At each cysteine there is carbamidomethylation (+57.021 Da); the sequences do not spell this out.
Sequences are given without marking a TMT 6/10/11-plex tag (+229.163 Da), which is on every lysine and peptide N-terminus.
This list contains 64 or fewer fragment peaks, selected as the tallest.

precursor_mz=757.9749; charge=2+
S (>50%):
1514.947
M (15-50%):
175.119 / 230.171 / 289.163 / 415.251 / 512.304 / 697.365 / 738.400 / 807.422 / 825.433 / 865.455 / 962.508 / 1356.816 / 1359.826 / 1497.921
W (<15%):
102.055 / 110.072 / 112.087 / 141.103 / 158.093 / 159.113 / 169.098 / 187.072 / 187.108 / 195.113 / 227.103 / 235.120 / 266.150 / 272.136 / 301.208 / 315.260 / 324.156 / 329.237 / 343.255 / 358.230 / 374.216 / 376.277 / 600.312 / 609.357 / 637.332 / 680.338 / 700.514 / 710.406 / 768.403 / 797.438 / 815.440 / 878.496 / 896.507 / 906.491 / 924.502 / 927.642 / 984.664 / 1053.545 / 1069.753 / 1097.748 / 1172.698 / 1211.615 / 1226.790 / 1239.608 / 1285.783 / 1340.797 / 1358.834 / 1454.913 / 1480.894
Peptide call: IKLNGLENR (confidence 0.90)
Molecular formula: C61[13C]8H121N17[15N]2O18
Calculated monoisotopic mass: 1513.9346 Da
Precursor error: +0.4 ppm
Bonds covered: 7 of 8
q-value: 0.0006
From protein: Filamin-B (FLNB, O75369)
Residues: 947-955
Species: Homo sapiens
Measured neutral mass: 1513.935 Da
Order taken from the database: L3-N4
Peak identities: 175.119 is y1, 289.163 is y2, 266.150 is y4++, 815.440 is y7, 1172.698 is y8, 343.255 is b1, 700.514 is b2, 927.642 is b4, 984.664 is b5, 1097.748 is b6, 1226.790 is b7, 158.093 is y1-NH3, 272.136 is y2-NH3, 315.260 is a1, 1069.753 is a6, 1514.947 is parent, 102.055 is imm(E), 112.087 is imm(R-NH3), 230.171 is intact tag

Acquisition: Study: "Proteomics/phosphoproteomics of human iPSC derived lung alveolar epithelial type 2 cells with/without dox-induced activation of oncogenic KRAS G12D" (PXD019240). The biological source of the sample is Homo sapiens. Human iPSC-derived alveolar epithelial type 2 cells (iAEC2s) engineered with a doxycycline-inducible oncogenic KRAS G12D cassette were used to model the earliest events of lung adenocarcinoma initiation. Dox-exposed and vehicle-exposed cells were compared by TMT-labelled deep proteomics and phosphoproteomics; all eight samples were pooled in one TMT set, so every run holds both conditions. The protease used was trypsin. The measurements were made on Q Exactive HF-X. Note that fragments of known charge are reported as if singly charged.